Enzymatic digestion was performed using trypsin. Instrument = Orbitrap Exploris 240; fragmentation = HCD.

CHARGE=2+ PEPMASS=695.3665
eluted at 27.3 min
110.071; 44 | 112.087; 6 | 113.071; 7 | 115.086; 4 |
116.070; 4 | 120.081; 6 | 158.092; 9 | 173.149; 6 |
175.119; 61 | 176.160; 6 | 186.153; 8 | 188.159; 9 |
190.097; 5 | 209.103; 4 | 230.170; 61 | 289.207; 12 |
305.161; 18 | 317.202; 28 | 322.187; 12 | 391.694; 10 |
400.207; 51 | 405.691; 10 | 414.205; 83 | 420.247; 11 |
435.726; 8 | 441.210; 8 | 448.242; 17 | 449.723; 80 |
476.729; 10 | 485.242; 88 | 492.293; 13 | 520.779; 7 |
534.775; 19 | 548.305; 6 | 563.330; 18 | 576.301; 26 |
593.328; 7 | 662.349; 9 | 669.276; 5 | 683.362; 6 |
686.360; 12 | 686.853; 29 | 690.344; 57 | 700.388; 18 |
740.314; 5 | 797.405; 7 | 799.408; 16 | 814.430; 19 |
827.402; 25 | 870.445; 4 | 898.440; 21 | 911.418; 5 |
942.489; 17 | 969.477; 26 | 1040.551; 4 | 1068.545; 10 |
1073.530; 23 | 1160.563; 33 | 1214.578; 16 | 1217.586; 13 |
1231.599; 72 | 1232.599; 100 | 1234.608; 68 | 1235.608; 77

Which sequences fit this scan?
1) (tmt)-SMQNHAAVFR - confident

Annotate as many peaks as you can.
y1+ at 175.12 | y2+ at 322.19 | y4+ at 492.29 | y5+ at 563.33 | y6+ at 700.39 | y7+ at 814.43 | y8+ at 942.49 | y9+ at 1073.53 | b1+ at 317.20 | b2+ at 448.24 | b3+ at 576.30 | b4+ at 690.34 | b5+ at 827.40 | b5++ at 414.21 | b6+ at 898.44 | b6++ at 449.72 | b7+ at 969.48 | b7++ at 485.24 | b8+ at 1068.55 | b8++ at 534.78 | y1-NH3+ at 158.09 | y2-NH3+ at 305.16 | y6-NH3+ at 683.36 | y7-NH3+ at 797.41 | b5-NH3++ at 405.69 | b6-NH3++ at 441.21 | b7-NH3++ at 476.73 | a1+ at 289.21 | a2+ at 420.25 | a3+ at 548.31 | a4+ at 662.35 | a5+ at 799.41 | a6+ at 870.45 | a8+ at 1040.55 | parent-H2O++ at 686.36 | parent-NH3++ at 686.85 | HA internal at 209.10 | immonium H at 110.07 | immonium R-NH3 at 112.09 | immonium F at 120.08 | whole tag at 230.17

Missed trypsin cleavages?
It has none.

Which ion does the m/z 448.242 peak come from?
The peak at m/z 448.242 is assigned to b2+, which represents the first 2 residues (SM), charge 1+.

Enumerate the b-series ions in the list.
b1, b2, b3, b4, b5, b6, b7 and b8.

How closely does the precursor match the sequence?
The error is -0.1 ppm relative to the theoretical m/z of 695.3666.